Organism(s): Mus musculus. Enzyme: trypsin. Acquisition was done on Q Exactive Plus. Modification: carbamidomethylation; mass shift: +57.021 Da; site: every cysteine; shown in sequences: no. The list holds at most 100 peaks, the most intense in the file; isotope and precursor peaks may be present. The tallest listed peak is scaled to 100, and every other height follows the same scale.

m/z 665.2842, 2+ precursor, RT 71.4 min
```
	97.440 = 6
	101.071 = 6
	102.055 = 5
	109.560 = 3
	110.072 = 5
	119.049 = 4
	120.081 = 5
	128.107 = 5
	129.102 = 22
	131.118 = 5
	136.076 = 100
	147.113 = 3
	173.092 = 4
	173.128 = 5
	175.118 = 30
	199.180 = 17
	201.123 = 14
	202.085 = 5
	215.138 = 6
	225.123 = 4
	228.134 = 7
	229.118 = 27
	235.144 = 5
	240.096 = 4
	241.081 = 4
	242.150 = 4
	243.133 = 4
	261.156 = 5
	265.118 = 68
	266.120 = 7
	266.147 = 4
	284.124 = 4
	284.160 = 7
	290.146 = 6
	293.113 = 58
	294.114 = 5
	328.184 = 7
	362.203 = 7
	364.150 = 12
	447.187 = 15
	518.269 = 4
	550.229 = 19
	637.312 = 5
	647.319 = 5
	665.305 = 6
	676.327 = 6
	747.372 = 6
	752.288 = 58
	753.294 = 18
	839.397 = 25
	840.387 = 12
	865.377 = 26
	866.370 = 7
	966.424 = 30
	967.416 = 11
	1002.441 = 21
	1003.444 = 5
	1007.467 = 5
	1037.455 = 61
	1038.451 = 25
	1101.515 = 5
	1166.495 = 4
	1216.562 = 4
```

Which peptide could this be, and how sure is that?
YEATISDMEDR
Posterior probability: 99%

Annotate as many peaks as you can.
102.055 = imm(E) | 136.076 = imm(Y) | 173.092 = int AT | 173.128 = int IS-CO | 175.118 = y1 | 201.123 = int IS | 215.138 = int TI | 265.118 = a2 | 266.120 = a2 M+1 | 290.146 = y2 | 293.113 = b2 | 294.114 = b2 M+1 | 364.150 = b3 | 447.187 = b4-H2O | 550.229 = y4 | 752.288 = y6 | 753.294 = y6 M+1 | 865.377 = y7 | 966.424 = y8 | 1037.455 = y9 | 1038.451 = y9 M+1 | 1166.495 = y10

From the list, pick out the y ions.
y1, y2, y4, y6, y7, y8, y9 and y10.

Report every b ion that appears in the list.
b2 and b3.